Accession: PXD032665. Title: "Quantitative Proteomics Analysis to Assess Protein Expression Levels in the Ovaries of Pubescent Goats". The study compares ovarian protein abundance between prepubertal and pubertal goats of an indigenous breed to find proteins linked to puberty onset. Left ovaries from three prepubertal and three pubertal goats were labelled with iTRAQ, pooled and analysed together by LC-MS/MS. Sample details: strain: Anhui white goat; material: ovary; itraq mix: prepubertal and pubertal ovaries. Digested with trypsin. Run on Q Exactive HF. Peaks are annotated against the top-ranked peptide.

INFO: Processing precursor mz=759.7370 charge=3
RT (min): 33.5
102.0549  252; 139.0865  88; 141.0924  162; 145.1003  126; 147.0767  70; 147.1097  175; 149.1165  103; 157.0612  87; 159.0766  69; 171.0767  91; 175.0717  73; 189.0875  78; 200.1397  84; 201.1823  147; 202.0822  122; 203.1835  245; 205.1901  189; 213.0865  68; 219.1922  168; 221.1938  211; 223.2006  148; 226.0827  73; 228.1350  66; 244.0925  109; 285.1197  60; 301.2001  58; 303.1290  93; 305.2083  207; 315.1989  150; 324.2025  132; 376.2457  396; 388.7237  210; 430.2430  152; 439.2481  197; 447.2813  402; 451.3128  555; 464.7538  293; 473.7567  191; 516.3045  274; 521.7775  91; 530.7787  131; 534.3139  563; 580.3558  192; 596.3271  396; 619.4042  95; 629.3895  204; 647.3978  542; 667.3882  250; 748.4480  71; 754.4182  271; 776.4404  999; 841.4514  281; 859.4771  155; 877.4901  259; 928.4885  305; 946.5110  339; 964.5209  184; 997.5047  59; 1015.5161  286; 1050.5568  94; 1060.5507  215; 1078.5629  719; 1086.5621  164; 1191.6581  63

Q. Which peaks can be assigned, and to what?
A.
mz,ion
776.4404,b5+
1078.5629,b8+
534.3139,b3+
451.3128,y1+
647.3978,b4+
447.2813,b2+
376.2457,b1+
946.5110,b7-H2O+
928.4885,y6+
1015.5161,y7+
841.4514,y5+
516.3045,b3-H2O+
754.4182,y4+
877.4901,b6+
102.0549,E immonium
667.3882,y3+
1060.5507,b8-H2O+
305.2083,intact tag
629.3895,b4-H2O+
580.3558,y2+
964.5209,b7+
1086.5621,y8+
859.4771,b6-H2O+
202.0822,internal SN
619.4042,a4+
303.1290,internal TSN
171.0767,internal TS-H2O
157.0612,internal SS-H2O
200.1397,internal NL-CO
189.0875,internal TS
175.0717,internal SS
748.4480,a5+
147.0767,internal SS-CO
159.0766,internal AS
228.1350,internal NL
1191.6581,b9+
285.1197,internal TSN-H2O
997.5047,y7-H2O+

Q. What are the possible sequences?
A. (itraq8)-AASLETSNLASSSSSEK(itraq8)
Reliability: near certain, 99%

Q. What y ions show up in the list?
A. y1, y2, y3, y4, y5, y6, y7 and y8.

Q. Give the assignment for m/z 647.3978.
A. m/z 647.3978 is labelled b4+, which refers to the first 4 residues (AASL), charge 1+.

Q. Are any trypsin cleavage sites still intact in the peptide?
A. None.